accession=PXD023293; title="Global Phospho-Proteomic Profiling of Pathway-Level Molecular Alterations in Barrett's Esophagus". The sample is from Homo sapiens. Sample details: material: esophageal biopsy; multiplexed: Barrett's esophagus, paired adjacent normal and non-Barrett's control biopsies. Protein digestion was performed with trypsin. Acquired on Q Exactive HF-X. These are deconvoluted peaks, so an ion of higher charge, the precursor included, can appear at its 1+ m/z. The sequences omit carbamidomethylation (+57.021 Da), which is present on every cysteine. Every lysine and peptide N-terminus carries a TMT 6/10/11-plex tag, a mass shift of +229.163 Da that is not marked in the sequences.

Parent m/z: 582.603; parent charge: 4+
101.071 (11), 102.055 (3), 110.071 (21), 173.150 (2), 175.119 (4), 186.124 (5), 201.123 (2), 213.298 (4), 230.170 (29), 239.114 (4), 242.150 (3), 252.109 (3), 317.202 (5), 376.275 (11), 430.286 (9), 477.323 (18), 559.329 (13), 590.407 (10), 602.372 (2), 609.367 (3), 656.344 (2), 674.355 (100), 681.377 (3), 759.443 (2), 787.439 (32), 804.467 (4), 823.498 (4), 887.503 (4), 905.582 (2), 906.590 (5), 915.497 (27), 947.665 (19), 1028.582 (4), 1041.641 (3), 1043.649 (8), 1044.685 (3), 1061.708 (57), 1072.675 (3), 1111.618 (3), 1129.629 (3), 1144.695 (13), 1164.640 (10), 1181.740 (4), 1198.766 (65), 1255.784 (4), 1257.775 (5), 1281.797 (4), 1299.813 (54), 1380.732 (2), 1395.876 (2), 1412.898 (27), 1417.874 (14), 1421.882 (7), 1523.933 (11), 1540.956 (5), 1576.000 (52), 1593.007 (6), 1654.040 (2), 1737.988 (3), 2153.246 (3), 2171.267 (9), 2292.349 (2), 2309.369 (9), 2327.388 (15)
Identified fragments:
y1 +K	376.275
y2 +T	477.323
y3 +I	590.407
y4 +K	947.665
y5 +N	1061.708
y6 +H	1198.766
y7 +T	1299.813
y8 +L	1412.898
y9 +Q	1540.956
y10 +L	1654.040
b1 +S	317.202
b2 +L	430.286
b3 +E	559.329
b4 +D	674.355
b5 +L	787.439
b6 +Q	915.497
b7 +L	1028.582
b8 +T	1129.629
b10 +HN	1380.732
b11 +K	1737.988
y5-17	1044.685
y6-17	1181.740
y7-18	1281.797
y8-17	1395.876
y9-17	1523.933
b4-18	656.344
b8-18	1111.618
a5	759.443
a6	887.503
precursor	2327.388
int. TH	239.114
int. LQ	242.150
int. HN	252.109
int. HNK	609.367
Imm-Q	101.071
Imm-E	102.055
Imm-H	110.071
cleaved tag	230.170
Rank 1: SLEDLQLTHNKITK
Reliability: 99%
Molecular formula: C95[13C]12H182N23[15N]3O30 | Theoretical neutral mass: 2326.3829 Da | Bond coverage: 13 of 13 | Measured neutral mass: 2326.383 Da